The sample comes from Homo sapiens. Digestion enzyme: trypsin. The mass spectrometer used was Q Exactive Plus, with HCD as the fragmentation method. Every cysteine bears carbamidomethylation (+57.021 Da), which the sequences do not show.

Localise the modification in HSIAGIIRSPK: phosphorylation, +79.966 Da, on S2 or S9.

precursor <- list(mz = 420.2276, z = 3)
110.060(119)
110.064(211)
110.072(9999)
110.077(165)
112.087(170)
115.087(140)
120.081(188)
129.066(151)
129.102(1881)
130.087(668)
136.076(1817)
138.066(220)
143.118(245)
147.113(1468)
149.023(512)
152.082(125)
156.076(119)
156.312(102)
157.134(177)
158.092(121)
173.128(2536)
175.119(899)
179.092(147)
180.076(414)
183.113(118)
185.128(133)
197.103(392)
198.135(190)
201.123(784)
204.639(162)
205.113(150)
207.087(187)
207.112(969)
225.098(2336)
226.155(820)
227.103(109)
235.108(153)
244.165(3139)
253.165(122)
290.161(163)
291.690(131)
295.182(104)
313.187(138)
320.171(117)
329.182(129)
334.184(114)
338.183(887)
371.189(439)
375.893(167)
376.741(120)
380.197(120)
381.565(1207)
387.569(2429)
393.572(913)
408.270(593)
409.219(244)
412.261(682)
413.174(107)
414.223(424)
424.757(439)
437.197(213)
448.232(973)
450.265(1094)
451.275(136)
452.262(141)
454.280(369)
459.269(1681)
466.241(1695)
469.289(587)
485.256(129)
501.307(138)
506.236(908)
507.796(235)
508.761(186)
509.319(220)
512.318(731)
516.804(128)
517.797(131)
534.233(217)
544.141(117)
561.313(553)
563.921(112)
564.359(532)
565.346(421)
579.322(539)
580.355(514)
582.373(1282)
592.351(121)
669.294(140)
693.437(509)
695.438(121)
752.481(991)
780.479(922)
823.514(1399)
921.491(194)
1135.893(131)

The location is S9: HSIAGIIRS[Phospho]PK. Modification at S9 explains b2 at 225.098, b3 at 338.183 and b5 at 466.241; modification at S2 does not.

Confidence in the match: 99%
Peak identities: immonium H at 110.072; immonium R-NH3 at 112.087; AG internal at 129.066; y1-H2O at 129.102; y1-NH3 at 130.087; y1 at 147.113; IA-CO internal at 157.134; SI-CO internal at 173.128; SI-H2O internal at 183.113; IA internal at 185.128; a2 at 197.103; SI internal at 201.123; b4++ at 205.113; b2-H2O at 207.087; b2 at 225.098; y2-H2O at 226.155; y2 at 244.165; b6++ at 290.161; y5-H3PO4++ at 291.690; y3-H3PO4 at 313.187; b3-H2O at 320.171; SIAG internal at 329.182; b3 at 338.183; y7-H3PO4++ at 376.741; p-H3PO4+++ at 387.569; b4 at 409.219; y8-H3PO4++ at 412.261; p-H2O+++ at 414.223; b8++ at 424.757; b5-H2O at 448.232; b9-H3PO4++ at 459.269; b5 at 466.241; y4-H3PO4 at 469.289; b10-H3PO4++ at 507.796; y10-H3PO4++ at 512.318; y9++ at 517.797; y10++ at 561.313; b6 at 579.322; y5-H3PO4 at 582.373; y7-H3PO4 at 752.481; y8-H3PO4 at 823.514; y8 at 921.491